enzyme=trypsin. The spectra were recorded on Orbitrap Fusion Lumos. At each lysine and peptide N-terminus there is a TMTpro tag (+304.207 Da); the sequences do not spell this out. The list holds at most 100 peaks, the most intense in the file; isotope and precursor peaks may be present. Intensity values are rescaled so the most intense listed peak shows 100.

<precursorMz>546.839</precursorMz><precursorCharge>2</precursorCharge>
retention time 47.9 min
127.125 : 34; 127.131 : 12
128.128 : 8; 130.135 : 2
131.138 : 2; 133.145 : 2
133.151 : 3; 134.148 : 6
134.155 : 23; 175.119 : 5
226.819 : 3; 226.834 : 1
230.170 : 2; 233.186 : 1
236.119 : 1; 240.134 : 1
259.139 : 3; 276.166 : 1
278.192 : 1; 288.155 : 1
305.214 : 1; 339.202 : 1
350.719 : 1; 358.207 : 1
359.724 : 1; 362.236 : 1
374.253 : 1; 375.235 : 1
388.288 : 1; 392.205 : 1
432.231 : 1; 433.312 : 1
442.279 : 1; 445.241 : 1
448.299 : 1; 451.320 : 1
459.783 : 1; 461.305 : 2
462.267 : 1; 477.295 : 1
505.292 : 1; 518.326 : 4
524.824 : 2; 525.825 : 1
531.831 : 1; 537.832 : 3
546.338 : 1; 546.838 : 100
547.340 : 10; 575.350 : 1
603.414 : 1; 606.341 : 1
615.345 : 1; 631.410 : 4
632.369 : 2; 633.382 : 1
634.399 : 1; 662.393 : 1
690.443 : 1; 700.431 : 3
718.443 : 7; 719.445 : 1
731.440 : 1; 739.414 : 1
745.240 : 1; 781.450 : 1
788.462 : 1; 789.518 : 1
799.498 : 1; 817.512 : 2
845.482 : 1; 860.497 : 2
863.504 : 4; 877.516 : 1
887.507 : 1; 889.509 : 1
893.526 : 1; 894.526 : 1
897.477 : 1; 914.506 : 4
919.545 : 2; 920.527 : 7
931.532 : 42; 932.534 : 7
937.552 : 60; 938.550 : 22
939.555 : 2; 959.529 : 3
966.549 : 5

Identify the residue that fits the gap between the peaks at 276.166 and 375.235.
Taking the difference yields 99.069, in agreement with valine (V), residue mass 99.068.

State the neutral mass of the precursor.
Neutral mass = 2 × (m/z − 1.00728) = 1091.663 Da.

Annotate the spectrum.
- 175.119: y1 +R
- 276.166: y2 +T
- 375.235: y3 +V
- 462.267: y4 +S
- 575.350: y5 +I
- 632.369: y6 +G
- 731.440: y7 +V
- 362.236: b1 +G
- 461.305: b2 +V
- 518.326: b3 +G
- 631.410: b4 +I
- 718.443: b5 +S
- 817.512: b6 +V
- 259.139: y2-NH3
- 358.207: y3-NH3
- 445.241: y4-NH3
- 615.345: y6-NH3
- 700.431: b5-H2O
- 799.498: b6-H2O
- 433.312: a2
- 603.414: a4
- 690.443: a5
- 789.518: a6
- 537.832: precursor-H2O++
- 546.838: precursor++
- 288.155: internal SVT
- 305.214: tag ion
- 127.125: tag reporter
- 127.131: tag reporter
- 128.128: tag reporter
- 130.135: tag reporter
- 131.138: tag reporter
- 133.145: tag reporter
- 133.151: tag reporter
- 134.148: tag reporter
- 134.155: tag reporter
- 547.340: precursor++ M+1
- 719.445: b5 M+1

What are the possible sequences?
GVGISVTR
Confidence: near certain